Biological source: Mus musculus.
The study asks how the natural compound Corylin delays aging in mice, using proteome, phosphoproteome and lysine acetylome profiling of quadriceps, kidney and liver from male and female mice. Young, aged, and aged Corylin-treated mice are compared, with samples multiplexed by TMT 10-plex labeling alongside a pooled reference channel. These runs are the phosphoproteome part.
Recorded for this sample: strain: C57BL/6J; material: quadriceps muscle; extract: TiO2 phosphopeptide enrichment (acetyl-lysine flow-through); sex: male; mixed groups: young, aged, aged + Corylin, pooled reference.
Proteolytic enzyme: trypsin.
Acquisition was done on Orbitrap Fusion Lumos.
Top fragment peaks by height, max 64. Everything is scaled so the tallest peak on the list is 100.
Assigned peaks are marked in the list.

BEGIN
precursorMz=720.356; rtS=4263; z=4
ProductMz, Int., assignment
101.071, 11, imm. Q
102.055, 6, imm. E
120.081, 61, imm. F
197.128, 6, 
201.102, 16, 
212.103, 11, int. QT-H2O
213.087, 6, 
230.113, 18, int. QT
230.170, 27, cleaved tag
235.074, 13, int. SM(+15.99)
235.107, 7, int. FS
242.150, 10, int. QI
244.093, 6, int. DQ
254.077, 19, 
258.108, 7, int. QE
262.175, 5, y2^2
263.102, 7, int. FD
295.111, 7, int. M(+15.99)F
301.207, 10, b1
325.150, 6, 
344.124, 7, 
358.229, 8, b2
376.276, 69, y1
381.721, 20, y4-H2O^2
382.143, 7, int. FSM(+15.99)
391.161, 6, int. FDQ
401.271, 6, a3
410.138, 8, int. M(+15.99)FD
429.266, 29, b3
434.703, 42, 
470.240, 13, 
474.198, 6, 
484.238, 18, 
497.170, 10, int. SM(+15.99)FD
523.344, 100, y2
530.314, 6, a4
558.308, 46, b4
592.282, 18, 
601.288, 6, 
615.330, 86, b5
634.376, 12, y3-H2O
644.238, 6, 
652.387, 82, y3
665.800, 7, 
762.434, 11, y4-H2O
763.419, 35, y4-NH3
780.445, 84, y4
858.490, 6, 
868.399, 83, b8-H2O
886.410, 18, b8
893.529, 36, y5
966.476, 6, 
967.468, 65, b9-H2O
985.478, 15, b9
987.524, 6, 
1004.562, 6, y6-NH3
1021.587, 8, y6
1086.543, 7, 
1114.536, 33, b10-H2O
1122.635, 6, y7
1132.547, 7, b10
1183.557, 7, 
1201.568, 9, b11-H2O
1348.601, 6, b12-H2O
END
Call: (+229.16)-AGAEGSSN(-17.03)VFSM(+15.99)FDQTQIQEFK(+229.16) (prob. 0.70)